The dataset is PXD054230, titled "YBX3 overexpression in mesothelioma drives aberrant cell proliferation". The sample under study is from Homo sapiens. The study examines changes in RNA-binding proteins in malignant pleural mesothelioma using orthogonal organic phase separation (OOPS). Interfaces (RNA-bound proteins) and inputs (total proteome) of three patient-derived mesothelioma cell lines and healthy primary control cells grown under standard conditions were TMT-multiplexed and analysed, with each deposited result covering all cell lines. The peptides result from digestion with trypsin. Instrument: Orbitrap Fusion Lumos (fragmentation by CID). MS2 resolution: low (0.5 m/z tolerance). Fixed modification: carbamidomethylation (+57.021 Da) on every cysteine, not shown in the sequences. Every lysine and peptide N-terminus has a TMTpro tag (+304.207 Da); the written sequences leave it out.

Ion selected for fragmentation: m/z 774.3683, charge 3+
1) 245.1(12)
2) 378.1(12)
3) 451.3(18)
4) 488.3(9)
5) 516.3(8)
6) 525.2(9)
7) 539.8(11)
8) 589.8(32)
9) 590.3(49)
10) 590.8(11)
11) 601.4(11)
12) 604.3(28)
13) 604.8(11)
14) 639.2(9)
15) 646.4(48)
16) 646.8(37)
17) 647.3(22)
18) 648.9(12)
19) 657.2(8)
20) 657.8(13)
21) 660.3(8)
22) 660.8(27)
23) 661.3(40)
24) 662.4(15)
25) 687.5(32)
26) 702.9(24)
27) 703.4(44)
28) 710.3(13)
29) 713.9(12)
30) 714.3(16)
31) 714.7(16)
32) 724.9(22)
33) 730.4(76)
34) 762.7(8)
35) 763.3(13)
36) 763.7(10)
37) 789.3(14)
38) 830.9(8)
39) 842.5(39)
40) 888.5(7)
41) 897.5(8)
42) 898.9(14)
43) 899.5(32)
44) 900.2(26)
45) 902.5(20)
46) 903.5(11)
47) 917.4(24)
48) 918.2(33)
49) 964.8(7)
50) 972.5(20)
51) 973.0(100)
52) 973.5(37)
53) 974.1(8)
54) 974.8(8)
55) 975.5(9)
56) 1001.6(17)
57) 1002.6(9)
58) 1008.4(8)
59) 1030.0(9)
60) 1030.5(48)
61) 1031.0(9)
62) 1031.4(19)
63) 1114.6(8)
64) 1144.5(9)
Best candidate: no reliable match